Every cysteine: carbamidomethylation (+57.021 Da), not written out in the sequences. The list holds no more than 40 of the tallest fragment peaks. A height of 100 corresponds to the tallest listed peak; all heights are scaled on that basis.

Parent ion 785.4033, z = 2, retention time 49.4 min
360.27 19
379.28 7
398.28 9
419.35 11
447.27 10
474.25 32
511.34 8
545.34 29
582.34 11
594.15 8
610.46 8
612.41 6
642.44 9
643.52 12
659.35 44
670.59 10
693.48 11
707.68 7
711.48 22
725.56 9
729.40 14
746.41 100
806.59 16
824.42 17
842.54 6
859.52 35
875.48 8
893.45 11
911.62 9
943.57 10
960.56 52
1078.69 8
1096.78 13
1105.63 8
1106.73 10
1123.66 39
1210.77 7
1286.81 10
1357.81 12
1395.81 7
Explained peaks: 360.27 y3 +GQR; 474.25 y4 +N; 545.34 y5 +A; 659.35 y6 +N; 746.41 y7 +S; 859.52 y8 +L; 960.56 y9 +T; 1123.66 y10 +Y; 1286.81 y11 +Y; 1357.81 y12 +A; 447.27 b4; 610.46 b5 +Y; 711.48 b6 +T; 824.42 b7 +L; 911.62 b8 +S; 1096.78 b10 +NA; 1210.77 b11 +N; 1395.81 b13 +GQ; 642.44 y6-NH3; 842.54 y8-NH3; 943.57 y9-NH3; 1105.63 y10-H2O; 670.59 y12-H2O(2+); 693.48 b6-H2O; 806.59 b7-H2O; 893.45 b8-H2O; 1078.69 b10-H2O; 419.35 a4; 582.34 a5
First choice: LVAYYTLSNANGQR
Estimated probability: 0.99
Modified residues: none
Formula: C69H108N20O22
Theoretical neutral mass: 1568.7947 Da
Precursor mass error: -1.7 ppm
Bond coverage: 11 of 13
Precursor neutral mass: 1568.792 Da
Order not shown by the fragments: L1-V2, G12-Q13

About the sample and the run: The sample is from Ovis aries. Experimental condition: strain: Ile-de-France; material: granulosa cells from preovulatory follicles; fraction: gel band 2. For digestion, trypsin was used. Acquisition was done on LTQ Orbitrap Velos. Fragment masses are of low resolution, good to about 0.5 m/z.